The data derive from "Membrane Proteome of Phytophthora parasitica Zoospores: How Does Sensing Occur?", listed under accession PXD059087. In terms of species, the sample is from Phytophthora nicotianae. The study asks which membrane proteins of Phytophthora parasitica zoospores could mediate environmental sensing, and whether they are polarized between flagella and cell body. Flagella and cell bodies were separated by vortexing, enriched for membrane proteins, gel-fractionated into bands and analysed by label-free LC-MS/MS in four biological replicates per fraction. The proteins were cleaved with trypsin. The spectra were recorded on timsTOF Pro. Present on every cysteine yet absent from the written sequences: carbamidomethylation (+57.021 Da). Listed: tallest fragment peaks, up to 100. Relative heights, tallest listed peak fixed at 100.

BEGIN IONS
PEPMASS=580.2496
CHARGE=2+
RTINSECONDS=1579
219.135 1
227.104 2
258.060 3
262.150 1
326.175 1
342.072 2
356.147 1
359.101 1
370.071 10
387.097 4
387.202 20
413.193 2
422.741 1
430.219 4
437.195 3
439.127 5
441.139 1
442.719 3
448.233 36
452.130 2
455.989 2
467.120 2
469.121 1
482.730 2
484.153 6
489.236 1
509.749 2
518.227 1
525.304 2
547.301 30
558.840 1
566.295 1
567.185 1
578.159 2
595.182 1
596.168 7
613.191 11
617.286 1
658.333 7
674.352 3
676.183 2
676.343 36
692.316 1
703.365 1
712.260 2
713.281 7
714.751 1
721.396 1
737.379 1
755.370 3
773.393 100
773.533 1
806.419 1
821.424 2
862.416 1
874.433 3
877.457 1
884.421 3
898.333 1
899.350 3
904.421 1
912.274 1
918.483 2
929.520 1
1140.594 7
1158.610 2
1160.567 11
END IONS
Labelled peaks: 262.150 y2, 448.233 y3, 547.301 y4, 676.343 y5, 773.393 y6, 387.202 y6++, 387.097 b3, 484.153 b4, 613.191 b5, 712.260 b6, 898.333 b7, 430.219 y3-H2O, 658.333 y5-H2O, 755.370 y6-H2O, 884.421 y7-H2O, 442.719 y7-H2O++, 370.071 b3-NH3, 467.120 b4-NH3, 595.182 b5-H2O, 596.168 b5-NH3, 359.101 a3, 227.104 EP internal, 356.147 EPE internal
ID: CN(-17.03)EPEVWSR
Chance of being right: 0.75
Measured neutral mass: 1158.485 Da